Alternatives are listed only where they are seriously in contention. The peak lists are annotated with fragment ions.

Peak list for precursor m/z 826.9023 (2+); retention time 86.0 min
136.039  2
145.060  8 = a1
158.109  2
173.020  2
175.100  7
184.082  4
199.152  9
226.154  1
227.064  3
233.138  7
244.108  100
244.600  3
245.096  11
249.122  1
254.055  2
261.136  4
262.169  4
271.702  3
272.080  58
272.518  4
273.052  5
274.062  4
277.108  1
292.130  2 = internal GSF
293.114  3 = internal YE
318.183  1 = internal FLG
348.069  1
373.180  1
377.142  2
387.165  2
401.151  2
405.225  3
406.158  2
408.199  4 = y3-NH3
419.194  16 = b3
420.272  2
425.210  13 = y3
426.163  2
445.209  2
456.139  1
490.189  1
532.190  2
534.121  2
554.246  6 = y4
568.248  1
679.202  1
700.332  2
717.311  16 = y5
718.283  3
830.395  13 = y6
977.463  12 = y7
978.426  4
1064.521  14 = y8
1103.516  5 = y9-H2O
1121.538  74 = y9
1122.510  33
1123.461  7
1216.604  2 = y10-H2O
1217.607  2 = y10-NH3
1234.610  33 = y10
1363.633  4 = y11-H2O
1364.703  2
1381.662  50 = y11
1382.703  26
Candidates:
#1 (cam)-DVFLGSFLYEYSR - possible
#2 D(cam)VFLGSFLYEYSR - unlikely
The peaks do not settle the modification site.
Observed mass: 1651.790 Da

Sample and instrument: For digestion, trypsin was used. Fragmentation mode: HCD.